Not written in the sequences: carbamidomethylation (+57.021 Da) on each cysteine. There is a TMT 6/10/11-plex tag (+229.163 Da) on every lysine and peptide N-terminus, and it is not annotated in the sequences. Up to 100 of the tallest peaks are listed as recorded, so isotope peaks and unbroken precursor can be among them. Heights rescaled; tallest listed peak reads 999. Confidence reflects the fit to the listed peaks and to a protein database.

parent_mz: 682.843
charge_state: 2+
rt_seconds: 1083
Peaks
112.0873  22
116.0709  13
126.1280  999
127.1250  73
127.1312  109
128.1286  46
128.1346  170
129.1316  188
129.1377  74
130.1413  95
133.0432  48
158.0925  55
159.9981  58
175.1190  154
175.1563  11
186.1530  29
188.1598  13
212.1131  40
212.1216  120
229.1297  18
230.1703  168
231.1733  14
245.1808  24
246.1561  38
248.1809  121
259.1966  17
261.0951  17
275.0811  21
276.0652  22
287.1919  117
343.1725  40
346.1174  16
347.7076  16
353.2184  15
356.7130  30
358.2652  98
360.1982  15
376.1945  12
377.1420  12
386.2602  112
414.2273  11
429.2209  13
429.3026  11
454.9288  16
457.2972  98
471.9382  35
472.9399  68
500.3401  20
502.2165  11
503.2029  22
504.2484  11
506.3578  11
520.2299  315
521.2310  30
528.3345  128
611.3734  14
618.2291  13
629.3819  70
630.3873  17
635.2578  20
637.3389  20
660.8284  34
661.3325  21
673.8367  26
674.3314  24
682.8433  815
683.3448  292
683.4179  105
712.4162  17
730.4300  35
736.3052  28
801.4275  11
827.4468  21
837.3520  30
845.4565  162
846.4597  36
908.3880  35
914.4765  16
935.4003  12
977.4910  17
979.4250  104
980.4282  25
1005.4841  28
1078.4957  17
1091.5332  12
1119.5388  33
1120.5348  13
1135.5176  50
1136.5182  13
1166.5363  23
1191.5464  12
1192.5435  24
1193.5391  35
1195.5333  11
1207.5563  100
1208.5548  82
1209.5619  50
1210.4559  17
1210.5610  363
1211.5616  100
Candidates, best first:
1. GVAATTDCNAR, secure
PTMs: only the fixed ones
Formula: C51[13C]4H94N17[15N]O20S
Calculated mass: 1363.6717 Da
Explained intensity: 74%
Bond coverage: 10 of 10
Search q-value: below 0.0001
Protein match: Phosphoribosylformylglycinamidine synthase subunit PurL (purL, Q55041)
Species: Synechococcus elongatus
Neutral mass: 1363.671 Da
Peak identities: reporter at 126.1280 | parent++ at 682.8433 | y4 at 520.2299 | parent++ isotope at 683.3448 | reporter at 129.1316 | reporter at 128.1346 | cleaved tag at 230.1703 | b7 at 845.4565 | y1 at 175.1190 | b4 at 528.3345 | b1 at 287.1919 | b2 at 386.2602 | reporter at 127.1312 | y9 at 979.4250 | b3 at 457.2972 | a2 at 358.2652 | reporter at 130.1413 | reporter at 129.1377 | reporter at 127.1250 | b5 at 629.3819 | y1-NH3 at 158.0925 | imm. C(cam) at 133.0432 | reporter at 128.1286 | y3-NH3 at 343.1725 | y2 at 246.1561 | b7 isotope at 846.4597 | y8 at 908.3880 | b6 at 730.4300 | b9 at 1119.5388 | y7 at 837.3520 | y4 isotope at 521.2310 | b8 at 1005.4841 | y6 at 736.3052 | parent-H2O++ at 673.8367 | y9 isotope at 980.4282 | y4-NH3 at 503.2029 | imm. R-NH3 at 112.0873 | internal-DC at 276.0652 | internal-CN at 275.0811 | b7-H2O at 827.4468 | y5 at 635.2578 | a4 at 500.3401 | y2-NH3 at 229.1297 | b5 isotope at 630.3873 | y10 at 1078.4957 | a8 at 977.4910 | a1 at 259.1966 | b6-H2O at 712.4162 | internal-CNA at 346.1174 | y3 at 360.1982 | b5-H2O at 611.3734 | cleaved tag isotope at 231.1733 | y5-NH3 at 618.2291 | b9 isotope at 1120.5348 | a9 at 1091.5332 | a3 at 429.3026 | y4-H2O at 502.2165

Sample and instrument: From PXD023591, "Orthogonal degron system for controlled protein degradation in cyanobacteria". Sample: Synechococcus elongatus PCC 7942 = FACHB-805. The study installs and optimizes an orthogonal degron system for inducible, controlled protein degradation in the cyanobacterium Synechococcus elongatus PCC 7942. Proteome-wide effects were assessed by TMT-labelled quantitative proteomics comparing uninduced cultures with cultures induced for 2 h and 4 h, three replicates each, all multiplexed in one run. Acetone precipitation, TFE-assisted reduction/alkylation, trypsin/LysC digestion, C18 StageTip cleanup, TMT labelling and pooling; nanoLC C18 125-min gradient on Q Exactive HF-X, top-15 HCD DDA. Recorded for this sample: strain: PCC 7942; method: TMT labelling, nanoLC-MS/MS Q Exactive HF-X, HCD DDA; mixed conditions: uninduced, 2 h induced, 4 h induced degron system (3 replicates each). Enzyme: trypsin.